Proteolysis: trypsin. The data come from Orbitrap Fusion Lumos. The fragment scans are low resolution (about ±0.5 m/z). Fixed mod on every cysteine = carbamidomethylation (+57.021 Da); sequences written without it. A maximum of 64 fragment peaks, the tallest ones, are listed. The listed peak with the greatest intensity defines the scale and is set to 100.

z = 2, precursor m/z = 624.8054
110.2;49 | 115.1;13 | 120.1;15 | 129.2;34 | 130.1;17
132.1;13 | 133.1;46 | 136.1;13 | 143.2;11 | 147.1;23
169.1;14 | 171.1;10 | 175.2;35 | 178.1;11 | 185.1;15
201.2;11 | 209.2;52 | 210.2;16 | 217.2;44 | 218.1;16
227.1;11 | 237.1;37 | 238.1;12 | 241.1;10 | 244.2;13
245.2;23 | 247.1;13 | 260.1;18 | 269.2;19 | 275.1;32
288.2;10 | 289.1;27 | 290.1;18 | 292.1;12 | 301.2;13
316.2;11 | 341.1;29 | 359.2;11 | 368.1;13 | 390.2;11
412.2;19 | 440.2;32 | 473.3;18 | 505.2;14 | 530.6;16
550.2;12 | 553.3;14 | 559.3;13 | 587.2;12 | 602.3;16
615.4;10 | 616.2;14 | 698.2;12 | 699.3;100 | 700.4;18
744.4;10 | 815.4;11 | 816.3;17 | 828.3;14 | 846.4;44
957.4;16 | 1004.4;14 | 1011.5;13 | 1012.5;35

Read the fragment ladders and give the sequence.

The precursor, m/z 624.8054 with charge state 2+, has neutral mass 1247.596 Da.

y ladder (C-terminus first), start = water + proton (19.018):
y1 147.1: +128.1 = K/Q
y2 260.1: +113.0 = L/I
y3 359.2: +99.1 = V
y4 473.3: +114.1 = N
y5 602.3: +129.0 = E
y6 699.3: +97.0 = P
y7 846.4: +147.1 = F
Last y ion to whole peptide (MH+): 402.2 = a gap, left open

The b ladder begins at 1.007 (a proton) and is read from the N-terminus:
b(n) 115.1: +114.1 = a mass that would fit N, or G + G
b(n) 275.1: +160.0 = C(+57.02)
b(n) 550.2: +275.1 = maybe C(+57.02) + D, or F + K/Q, or K/Q + M(+15.99); order not shown

Between the cleavages of b 275.1 and y 846.4, by the precursor mass: 128.1 = K/Q

So far the sequence reads [gap 114.1]C(K/Q)FPENVL(K/Q), with masses in place of the unread parts. I and L are not distinguished.

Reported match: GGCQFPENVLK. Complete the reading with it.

114.1 Da is GG, whose residues add up to 114.043.
Peptide mass: 1247.597 Da (calculated).

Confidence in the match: 0.99
Peak labels:
  147.1 y1
  260.1 y2
  359.2 y3
  473.3 y4
  602.3 y5
  699.3 y6
  846.4 y7
  115.1 b2
  275.1 b3
  550.2 b5
  247.1 a3
  120.1 immonium F
  700.4 y6 iso1